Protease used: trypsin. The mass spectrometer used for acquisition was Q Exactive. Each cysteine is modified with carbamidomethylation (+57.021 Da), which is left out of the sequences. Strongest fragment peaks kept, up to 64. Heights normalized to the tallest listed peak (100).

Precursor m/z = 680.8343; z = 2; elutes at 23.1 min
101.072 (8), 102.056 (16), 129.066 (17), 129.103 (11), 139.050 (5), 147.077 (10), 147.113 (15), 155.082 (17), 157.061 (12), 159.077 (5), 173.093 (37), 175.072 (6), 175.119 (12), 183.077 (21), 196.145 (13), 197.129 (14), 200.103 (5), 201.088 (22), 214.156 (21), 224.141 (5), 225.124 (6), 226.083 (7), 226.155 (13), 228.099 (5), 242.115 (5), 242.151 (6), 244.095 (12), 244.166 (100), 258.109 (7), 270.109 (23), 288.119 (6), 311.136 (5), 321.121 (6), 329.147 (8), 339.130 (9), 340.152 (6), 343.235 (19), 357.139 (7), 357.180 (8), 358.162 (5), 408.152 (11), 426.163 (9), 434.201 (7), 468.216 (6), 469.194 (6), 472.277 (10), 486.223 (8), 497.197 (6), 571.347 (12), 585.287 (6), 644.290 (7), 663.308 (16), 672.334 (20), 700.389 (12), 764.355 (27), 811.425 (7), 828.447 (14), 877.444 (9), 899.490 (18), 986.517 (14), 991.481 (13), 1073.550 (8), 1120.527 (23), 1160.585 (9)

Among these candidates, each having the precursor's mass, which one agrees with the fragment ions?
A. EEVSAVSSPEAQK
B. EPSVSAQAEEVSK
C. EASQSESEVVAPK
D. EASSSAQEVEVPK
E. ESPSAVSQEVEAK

Option D: EASSSAQEVEVPK. Tally of matched b and y ions: 2 for A, 1 for B, 6 for C, 13 for D and 1 for E.

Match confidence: 99%
Assignments:
ion	m/z
y1	147.113
y2	244.166
y3	343.235
y4	472.277
y5	571.347
y6	700.389
y7	828.447
y8	899.490
y9	986.517
y10	1073.550
y11	1160.585
b2	201.088
b3	288.119
y1-H2O	129.103
y2-H2O	226.155
y7-NH3	811.425
b2-H2O	183.077
b3-H2O	270.109
b4-H2O	357.139
a1	102.056
a2	173.093
int SS-CO	147.077
int SS-H2O	157.061
int AS	159.077
int SS	175.072
int VP	197.129
int AQ	200.103
int QE	258.109
int AQE-H2O	311.136
int AQE	329.147
int EVE-H2O	340.152
int QEV	357.180
int EVE	358.162
int QEVE	486.223
immonium Q	101.072